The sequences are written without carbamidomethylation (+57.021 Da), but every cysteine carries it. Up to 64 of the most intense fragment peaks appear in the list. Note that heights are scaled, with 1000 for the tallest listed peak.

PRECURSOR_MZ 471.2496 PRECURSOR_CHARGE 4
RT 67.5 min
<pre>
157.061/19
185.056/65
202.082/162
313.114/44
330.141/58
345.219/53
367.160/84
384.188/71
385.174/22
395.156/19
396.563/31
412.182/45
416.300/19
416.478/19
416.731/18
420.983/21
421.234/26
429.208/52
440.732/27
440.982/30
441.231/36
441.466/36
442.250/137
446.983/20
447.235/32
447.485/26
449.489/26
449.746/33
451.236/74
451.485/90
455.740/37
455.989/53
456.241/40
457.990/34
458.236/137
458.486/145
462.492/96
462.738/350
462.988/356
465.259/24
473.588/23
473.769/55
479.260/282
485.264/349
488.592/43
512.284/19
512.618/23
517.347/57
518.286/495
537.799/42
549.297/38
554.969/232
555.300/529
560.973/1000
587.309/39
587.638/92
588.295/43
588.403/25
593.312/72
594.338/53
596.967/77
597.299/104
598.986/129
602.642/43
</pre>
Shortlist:
* SNQVEHLQQETATLRK, almost certain, 99%
PTMs: none
Chemical formula: C78H132N26O28
Intensity explained: 49%
Bonds covered: 11 of 15
Source protein: Golgin subfamily A member 3 (Golga3, P55937)
Peak labels:
<pre>
157.061/19 "?"
185.056/65 "b2-17"
202.082/162 "b2"
313.114/44 "b3-17"
330.141/58 "b3"
345.219/53 "y6^2"
367.160/84 "?"
384.188/71 "?"
385.174/22 "?"
395.156/19 "?"
396.563/31 "y10^3"
412.182/45 "b4-17"
416.300/19 "y3"
416.478/19 "?"
416.731/18 "?"
420.983/21 "y14^4"
421.234/26 "y14^4 iso1"
429.208/52 "b4"
440.732/27 "?"
440.982/30 "?"
441.231/36 "?"
441.466/36 "?"
442.250/137 "y11^3"
446.983/20 "?"
447.235/32 "?"
447.485/26 "?"
449.489/26 "y15^4"
449.746/33 "?"
451.236/74 "?"
451.485/90 "?"
455.740/37 "?"
455.989/53 "?"
456.241/40 "?"
457.990/34 "?"
458.236/137 "?"
458.486/145 "?"
462.492/96 "?"
462.738/350 "?"
462.988/356 "?"
465.259/24 "y8-17^2"
473.588/23 "?"
473.769/55 "y8^2"
479.260/282 "VEHL internal"
485.264/349 "y12^3"
488.592/43 "?"
512.284/19 "?"
512.618/23 "?"
517.347/57 "y4"
518.286/495 "y13^3"
537.799/42 "y9^2"
549.297/38 "?"
554.969/232 "?"
555.300/529 "?"
560.973/1000 "y14^3"
587.309/39 "?"
587.638/92 "?"
588.295/43 "?"
588.403/25 "?"
593.312/72 "?"
594.338/53 "y10^2"
596.967/77 "?"
597.299/104 "?"
598.986/129 "y15^3"
602.642/43 "?"
</pre>

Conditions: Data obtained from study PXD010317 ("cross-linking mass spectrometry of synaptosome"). The sample analysed here came from Mus musculus. Conditions of this sample: run type: fraction series; strain: C57BL/6; material: hippocampus; extract: synaptosome fraction; treatment: DSSO cross-linking; fraction: SCX fraction 18. The sample was digested using trypsin. Instrument: LTQ Orbitrap Elite; fragmentation: CID.